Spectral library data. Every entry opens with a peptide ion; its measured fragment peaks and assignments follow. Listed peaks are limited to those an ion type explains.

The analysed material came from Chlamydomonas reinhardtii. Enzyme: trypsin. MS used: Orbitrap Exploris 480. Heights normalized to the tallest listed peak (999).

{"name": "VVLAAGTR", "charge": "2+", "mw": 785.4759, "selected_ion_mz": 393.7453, "MZ": [687.415, 588.347, 571.321, 475.263, 458.237, 404.226, 387.198, 333.189, 316.162, 312.229, 294.677, 284.198, 259.141, 213.160, 199.144, 185.165, 185.129, 175.120, 171.150, 158.093, 157.134], "rel": [95, 999, 23, 398, 14, 183, 35, 51, 31, 34, 14, 14, 14, 15, 255, 23, 46, 109, 505, 32, 39], "label": ["y7+", "y6+", "y6-NH3+", "y5+", "y5-NH3+", "y4+", "y4-NH3+", "y3+", "y3-NH3+", "b3+", "y6++", "int. VLA", "y2-NH3+", "int. VL", "b2+", "int. VL-CO", "int. LA", "y1+", "a2+", "y1-NH3+", "int. LA-CO"]}
Confidence: 0.99

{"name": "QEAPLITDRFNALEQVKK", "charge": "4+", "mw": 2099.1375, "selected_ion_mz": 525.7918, "MZ": [837.984, 781.438, 744.465, 724.898, 716.389, 669.846, 631.379, 613.369, 539.284, 521.274, 502.334, 409.173, 408.189, 374.277, 329.145, 311.135, 275.208, 258.109, 257.198, 241.082, 240.098, 230.115, 228.171, 211.144, 183.150, 169.098], "rel": [151, 464, 186, 986, 267, 151, 721, 151, 304, 702, 250, 177, 354, 243, 356, 534, 659, 437, 175, 490, 458, 214, 200, 538, 999, 222], "label": ["y14++", "y13++", "y6+", "y12++", "y12-NH3++", "b12-H2O++", "y5+", "y5-H2O+", "b5+", "b5-H2O+", "y4+", "b4-NH3+", "b4-H2O+", "y3+", "b3+", "b3-H2O+", "y2+", "b2+", "y2-H2O+", "b2-NH3+", "b2-H2O+", "a2+", "int. VK", "int. PL", "int. PL-CO", "int. AP"]}
Confidence: 0.99

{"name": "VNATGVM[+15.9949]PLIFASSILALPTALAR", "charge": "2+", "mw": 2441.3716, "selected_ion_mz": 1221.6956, "MZ": [1901.089, 1837.099, 1754.061, 1657.023, 1543.925, 1499.776, 1430.840, 1283.771, 1212.735, 1125.703, 1038.674, 1012.557, 951.050, 948.553, 925.586, 899.464, 812.501, 741.460, 689.328, 672.305, 671.321, 628.378, 625.330, 611.353, 542.293, 525.267, 514.302, 471.267, 443.228, 426.199, 425.215, 405.181, 358.180, 324.229, 304.134, 285.157, 258.146], "rel": [159, 137, 999, 36, 209, 26, 679, 296, 206, 111, 76, 90, 30, 29, 180, 34, 170, 185, 154, 79, 89, 589, 33, 38, 45, 52, 30, 44, 37, 82, 33, 43, 30, 29, 50, 43, 36], "label": ["y18+", "y18-CH4SO+", "y17+", "y16+", "y15+", "b15-H2O+", "y14+", "y13+", "y12+", "y11+", "y10+", "b10+", "y18++", "b10-CH4SO+", "y9+", "b9+", "y8+", "y7+", "b7+", "b7-NH3+", "b7-H2O+", "y6+", "b7-CH4SO+", "y6-NH3+", "b6+", "b6-NH3+", "y5-NH3+", "int. M[+15.9949]PLI", "b5+", "b5-NH3+", "b5-H2O+", "int. TGVM[+15.9949]", "int. M[+15.9949]PL", "int. PLI", "int. GVM[+15.9949]", "b3+", "int. TGV"]}
Confidence: 0.99